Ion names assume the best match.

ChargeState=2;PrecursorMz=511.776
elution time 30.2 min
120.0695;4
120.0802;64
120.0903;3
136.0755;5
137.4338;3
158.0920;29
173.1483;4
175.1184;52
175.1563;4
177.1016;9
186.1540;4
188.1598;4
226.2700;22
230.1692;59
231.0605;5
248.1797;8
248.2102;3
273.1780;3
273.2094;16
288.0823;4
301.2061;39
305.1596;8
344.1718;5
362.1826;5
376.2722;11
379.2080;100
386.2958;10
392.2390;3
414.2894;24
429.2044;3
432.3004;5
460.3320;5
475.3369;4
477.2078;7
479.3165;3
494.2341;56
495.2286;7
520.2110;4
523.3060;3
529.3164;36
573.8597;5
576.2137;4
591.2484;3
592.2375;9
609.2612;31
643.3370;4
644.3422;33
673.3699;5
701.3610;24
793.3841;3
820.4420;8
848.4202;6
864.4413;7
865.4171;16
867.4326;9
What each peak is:
| m/z | ion |
|---|---|
| 379.2080 | y3 |
| 120.0802 | imm F |
| 230.1692 | tag ion |
| 494.2341 | y4 |
| 175.1184 | y1 |
| 301.2061 | b1 |
| 529.3164 | b3 |
| 644.3422 | b4 |
| 158.0920 | y1-NH3 |
| 701.3610 | b5 |
| 273.2094 | a1 |
| 305.1596 | y2-NH3 |
| 477.2078 | y4-NH3 |
| 673.3699 | a5 |
| 362.1826 | y3-NH3 |
Candidates, best first:
- (+229.16)-AVEDGFR (95%)
Modifications: a TMT 6/10/11-plex tag on the N-terminus
Chemical formula: C42[13C]4H72N11[15N]O14
Share of listed intensity explained: 66%
Backbone bonds with an ion: 5 of 6
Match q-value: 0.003
Protein: Ephrin type-A receptor 10 (EPHA10, Q5JZY3)
Residues: 858-864

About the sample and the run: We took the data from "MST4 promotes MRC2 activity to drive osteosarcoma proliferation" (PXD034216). This sample is of Homo sapiens origin. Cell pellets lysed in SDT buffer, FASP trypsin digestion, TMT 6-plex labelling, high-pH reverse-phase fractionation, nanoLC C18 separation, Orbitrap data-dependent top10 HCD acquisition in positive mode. Sample details: strain: SaOS-2; material: osteosarcoma cells; tmt mix: MST4 overexpression and empty vector control, three replicates each. The proteins had been digested by trypsin. The instrument in this experiment was Orbitrap Fusion; ions were fragmented by HCD.